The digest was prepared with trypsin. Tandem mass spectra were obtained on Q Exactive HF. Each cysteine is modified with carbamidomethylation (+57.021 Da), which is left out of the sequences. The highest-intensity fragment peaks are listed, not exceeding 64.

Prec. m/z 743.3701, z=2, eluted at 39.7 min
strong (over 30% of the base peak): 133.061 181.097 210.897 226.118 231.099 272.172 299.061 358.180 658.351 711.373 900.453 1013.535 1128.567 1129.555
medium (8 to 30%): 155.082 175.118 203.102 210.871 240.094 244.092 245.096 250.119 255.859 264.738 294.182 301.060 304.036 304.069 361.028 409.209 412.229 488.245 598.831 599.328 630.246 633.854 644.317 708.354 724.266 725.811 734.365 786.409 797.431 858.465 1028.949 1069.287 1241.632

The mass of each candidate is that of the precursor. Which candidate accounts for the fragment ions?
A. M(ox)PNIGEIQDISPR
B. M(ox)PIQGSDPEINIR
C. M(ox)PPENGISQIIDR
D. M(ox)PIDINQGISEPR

(D)

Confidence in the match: 0.99
Peak labels: 175.118 -> y1 | 181.097 -> b2-CH4SO | 245.096 -> b2 | 272.172 -> y2 | 294.182 -> b3-CH4SO | 358.180 -> b3 | 409.209 -> b4-CH4SO | 488.245 -> y4 | 658.351 -> y6 | 711.373 -> precursor-CH4SO++ | 734.365 -> precursor-H2O++ | 786.409 -> y7 | 900.453 -> y8 | 1013.535 -> y9 | 1128.567 -> y10 | 1241.632 -> y11